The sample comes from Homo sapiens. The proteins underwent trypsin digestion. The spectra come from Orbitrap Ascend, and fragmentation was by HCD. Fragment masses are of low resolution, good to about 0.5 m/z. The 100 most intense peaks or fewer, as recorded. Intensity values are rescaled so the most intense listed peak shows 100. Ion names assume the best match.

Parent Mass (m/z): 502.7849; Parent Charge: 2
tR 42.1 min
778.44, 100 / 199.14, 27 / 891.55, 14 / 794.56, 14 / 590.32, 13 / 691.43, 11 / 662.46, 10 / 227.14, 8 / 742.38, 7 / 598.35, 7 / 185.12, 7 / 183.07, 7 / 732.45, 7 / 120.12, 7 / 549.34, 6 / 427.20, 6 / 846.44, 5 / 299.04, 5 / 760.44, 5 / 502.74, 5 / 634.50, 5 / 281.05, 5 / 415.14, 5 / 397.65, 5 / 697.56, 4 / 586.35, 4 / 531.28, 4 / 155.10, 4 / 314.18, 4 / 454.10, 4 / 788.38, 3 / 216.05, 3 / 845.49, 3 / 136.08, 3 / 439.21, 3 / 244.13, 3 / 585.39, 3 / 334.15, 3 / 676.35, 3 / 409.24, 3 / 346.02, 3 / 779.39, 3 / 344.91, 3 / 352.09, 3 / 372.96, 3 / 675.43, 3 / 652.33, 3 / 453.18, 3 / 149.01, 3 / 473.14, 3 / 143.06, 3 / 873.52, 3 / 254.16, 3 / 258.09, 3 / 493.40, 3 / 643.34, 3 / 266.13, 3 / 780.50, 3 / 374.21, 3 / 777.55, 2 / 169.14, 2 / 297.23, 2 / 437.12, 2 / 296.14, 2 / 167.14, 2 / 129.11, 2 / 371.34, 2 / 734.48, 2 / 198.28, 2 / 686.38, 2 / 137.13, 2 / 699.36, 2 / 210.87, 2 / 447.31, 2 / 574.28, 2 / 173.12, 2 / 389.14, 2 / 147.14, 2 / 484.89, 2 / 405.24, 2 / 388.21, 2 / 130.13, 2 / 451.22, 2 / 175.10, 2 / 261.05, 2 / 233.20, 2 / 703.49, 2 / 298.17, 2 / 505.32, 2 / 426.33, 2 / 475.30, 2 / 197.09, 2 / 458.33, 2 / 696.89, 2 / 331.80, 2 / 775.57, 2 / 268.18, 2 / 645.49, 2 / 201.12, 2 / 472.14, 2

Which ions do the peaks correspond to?
y1 185.12, y3 427.20, y4 590.32, y6 778.44, y7 891.55, b2 227.14, y1-H2O 167.14, y3-H2O 409.24, y6-H2O 760.44, y7-H2O 873.52, a2 199.14, b6 or y5 691.43, immonium Y 136.08, y6 M+1 779.39

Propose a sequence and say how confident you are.
LLSTYLER(+10) [near certain, 99%]

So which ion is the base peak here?
Assignment for m/z 778.44: y6, i.e. the last 6 residues (STYLER), charge 1+.